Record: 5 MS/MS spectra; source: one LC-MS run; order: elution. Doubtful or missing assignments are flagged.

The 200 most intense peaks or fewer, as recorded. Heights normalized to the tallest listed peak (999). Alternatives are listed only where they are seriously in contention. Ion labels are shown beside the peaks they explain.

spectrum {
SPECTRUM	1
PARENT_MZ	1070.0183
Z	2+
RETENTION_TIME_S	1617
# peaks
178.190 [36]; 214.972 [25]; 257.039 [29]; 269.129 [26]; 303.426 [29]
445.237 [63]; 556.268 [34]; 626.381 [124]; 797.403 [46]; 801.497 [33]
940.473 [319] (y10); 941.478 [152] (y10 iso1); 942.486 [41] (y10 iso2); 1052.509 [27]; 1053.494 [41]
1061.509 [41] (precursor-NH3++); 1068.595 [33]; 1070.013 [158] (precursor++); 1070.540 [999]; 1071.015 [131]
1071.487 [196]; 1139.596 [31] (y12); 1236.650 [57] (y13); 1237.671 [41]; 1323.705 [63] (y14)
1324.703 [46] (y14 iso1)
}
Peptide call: SVSESGPGDSPAKPPEGSAGVAR (weak, 60%)

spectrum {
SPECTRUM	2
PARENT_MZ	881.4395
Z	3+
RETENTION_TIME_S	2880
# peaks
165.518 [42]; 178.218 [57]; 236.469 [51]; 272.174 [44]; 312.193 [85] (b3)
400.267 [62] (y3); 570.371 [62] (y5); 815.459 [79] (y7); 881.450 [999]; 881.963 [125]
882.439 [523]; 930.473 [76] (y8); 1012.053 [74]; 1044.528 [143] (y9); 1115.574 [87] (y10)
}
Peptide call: IPTLVDKETNTDEAANDNMAVRPK (strong, 90%)

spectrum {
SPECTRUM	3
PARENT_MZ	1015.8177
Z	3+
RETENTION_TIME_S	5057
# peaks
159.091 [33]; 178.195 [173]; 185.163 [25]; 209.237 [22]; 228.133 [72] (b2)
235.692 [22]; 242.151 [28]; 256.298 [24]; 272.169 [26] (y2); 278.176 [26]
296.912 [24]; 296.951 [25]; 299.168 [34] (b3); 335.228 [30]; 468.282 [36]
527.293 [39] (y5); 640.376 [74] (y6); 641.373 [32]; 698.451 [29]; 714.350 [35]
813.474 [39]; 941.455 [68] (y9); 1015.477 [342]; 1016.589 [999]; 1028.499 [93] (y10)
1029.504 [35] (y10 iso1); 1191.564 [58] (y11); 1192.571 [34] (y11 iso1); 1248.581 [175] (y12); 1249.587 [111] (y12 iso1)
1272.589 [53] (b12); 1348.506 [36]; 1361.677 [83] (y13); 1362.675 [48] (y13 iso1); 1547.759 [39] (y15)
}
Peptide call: VQAENDFGKGPEPESVIGYSGEDLPSAPR (strong, 90%)

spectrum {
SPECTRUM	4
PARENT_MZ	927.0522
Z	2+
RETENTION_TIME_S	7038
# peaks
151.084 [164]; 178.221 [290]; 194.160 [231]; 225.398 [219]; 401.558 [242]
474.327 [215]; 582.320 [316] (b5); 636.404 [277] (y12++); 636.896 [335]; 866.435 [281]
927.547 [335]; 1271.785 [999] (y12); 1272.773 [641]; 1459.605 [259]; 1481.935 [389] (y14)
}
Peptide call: ENKPLPPVPIPNLVGIR (weak, 60%)

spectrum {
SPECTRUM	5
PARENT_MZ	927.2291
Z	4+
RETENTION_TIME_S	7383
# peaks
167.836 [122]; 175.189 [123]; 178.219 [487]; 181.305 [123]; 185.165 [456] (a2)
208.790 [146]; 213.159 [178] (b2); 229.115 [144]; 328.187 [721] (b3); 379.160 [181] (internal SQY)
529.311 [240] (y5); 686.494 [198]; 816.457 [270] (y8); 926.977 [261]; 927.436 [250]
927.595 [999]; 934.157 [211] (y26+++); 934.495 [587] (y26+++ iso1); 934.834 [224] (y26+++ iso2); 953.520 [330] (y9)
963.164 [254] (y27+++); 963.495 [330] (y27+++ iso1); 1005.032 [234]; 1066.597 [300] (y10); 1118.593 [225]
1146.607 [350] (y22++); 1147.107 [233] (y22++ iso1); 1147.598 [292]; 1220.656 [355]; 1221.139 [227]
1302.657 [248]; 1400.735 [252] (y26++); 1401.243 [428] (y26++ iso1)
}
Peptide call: VIDLSQYSPTYFGPEHAQVLSGHLLHSSLPGLSR (strong, 90%)

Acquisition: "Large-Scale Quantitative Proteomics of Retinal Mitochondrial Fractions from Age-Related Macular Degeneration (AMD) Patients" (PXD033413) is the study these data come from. Organism of origin: Homo sapiens. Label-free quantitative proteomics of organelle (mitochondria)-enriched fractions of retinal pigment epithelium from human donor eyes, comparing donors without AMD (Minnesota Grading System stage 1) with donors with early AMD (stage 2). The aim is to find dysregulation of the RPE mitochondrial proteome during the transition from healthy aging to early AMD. Conditions of this sample: material: retinal pigment epithelium, organelle-enriched fraction; clinical group: no AMD (Minnesota Grading System stage 1). Proteins were proteolysed with trypsin. Measured on Orbitrap Fusion Lumos.